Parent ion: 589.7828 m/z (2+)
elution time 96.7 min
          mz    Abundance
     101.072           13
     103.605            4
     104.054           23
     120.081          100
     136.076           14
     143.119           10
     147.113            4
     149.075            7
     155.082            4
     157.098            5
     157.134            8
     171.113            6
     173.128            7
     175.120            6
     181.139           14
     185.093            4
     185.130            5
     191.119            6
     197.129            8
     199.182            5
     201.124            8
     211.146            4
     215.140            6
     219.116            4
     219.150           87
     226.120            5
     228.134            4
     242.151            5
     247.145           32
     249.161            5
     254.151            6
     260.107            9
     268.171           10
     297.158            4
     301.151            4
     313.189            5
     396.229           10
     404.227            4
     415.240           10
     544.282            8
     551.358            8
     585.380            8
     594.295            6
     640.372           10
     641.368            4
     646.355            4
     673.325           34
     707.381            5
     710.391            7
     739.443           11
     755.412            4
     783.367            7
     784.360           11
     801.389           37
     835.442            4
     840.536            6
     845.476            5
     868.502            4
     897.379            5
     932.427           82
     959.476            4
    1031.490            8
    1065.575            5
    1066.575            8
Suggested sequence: FVMQEEFSR[Label:13C(6)]
Match confidence: 0.99
Molecular formula: C46[13C]6H77N13O16S
Monoisotopic mass: 1177.5533 Da
Explained intensity: 63%
Bond coverage: 8 of 8
Source protein: Protein disulfide-isomerase A3 (PDIA3, P30101)
Residues: 336-344
Neutral mass: 1177.551 Da
Order not fixed by the main ion series: none
Peak assignments:
101.072,immonium Q
104.054,immonium M
120.081,immonium F
181.139,y1
219.150,a2
247.145,b2
260.107,int(MQ)
268.171,y2
415.240,y3
544.282,y4
673.325,y5
783.367,y6-H2O
784.360,y6-NH3
801.389,y6
932.427,y7
1031.490,y8

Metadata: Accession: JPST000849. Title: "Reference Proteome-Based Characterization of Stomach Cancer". The sample analysed here came from Homo sapiens. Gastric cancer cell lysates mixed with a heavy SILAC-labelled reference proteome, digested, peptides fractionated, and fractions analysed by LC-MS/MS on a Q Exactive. The sample: strain: MKN-74; material: cells; health: stomach cancer; fraction: fraction 7. The digestion used trypsin. Fragment spectra were generated by HCD and measured on Q Exactive.